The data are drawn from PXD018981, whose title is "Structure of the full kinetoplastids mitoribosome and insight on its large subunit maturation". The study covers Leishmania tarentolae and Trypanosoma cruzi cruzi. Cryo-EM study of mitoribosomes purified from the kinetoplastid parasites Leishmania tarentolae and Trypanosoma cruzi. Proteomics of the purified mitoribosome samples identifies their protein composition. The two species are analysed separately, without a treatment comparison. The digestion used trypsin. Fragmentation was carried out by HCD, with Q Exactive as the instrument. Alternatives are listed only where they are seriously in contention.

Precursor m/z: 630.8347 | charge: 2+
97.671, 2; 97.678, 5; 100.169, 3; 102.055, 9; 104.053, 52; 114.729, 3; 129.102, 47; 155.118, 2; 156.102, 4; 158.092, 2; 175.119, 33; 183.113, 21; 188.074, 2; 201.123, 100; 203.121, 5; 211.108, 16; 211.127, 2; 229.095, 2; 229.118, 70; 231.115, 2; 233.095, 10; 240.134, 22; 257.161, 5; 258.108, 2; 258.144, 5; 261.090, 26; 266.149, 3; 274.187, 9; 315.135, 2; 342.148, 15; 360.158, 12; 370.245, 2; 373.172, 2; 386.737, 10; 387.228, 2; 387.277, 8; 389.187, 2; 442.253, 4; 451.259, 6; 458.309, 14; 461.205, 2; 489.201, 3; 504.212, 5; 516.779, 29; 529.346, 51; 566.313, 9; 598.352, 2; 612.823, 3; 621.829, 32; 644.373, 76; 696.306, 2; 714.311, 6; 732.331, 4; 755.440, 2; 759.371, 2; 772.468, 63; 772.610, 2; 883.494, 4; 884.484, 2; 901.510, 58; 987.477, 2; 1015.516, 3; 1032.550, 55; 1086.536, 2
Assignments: 102.06 is a1; 104.05 is M immonium; 158.09 is y1-17; 175.12 is y1; 201.12 is a2; 203.12 is internal-VM-28; 211.11 is b2-18; 229.12 is b2; 231.12 is internal-VM; 233.10 is internal-ME-28; 240.13 is internal-EK-18; 257.16 is y2-17; 258.11 is internal-DAA; 258.14 is internal-EK; 261.09 is internal-ME; 274.19 is y2; 342.15 is b3-18; 360.16 is b3; 370.25 is y3-17; 373.17 is internal-EKD; 386.74 is y7^2+; 389.19 is internal-MEK; 442.25 is y8-18^2+; 451.26 is y8^2+; 458.31 is y4; 461.21 is a4; 489.20 is b4; 504.21 is internal-MEKD; 516.78 is y9^2+; 529.35 is y5; 566.31 is y10^2+; 621.83 is precursor-18^2+; 644.37 is y6; 714.31 is b6-18; 755.44 is y7-17; 772.47 is y7; 883.49 is y8-18; 884.48 is y8-17; 901.51 is y8; 987.48 is b9; 1015.52 is y9-17; 1032.55 is y9
Interpretation: EVMEKDAALVR
Estimated confidence: almost certain
Share of listed intensity explained: 87%
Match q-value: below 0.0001
From protein: Pentacotripeptide-repeat region of PRORP domain-containing protein (LtaPh_2904451, A0A640KL19)
Species: Leishmania tarentolae
Order taken from the database: A8-L9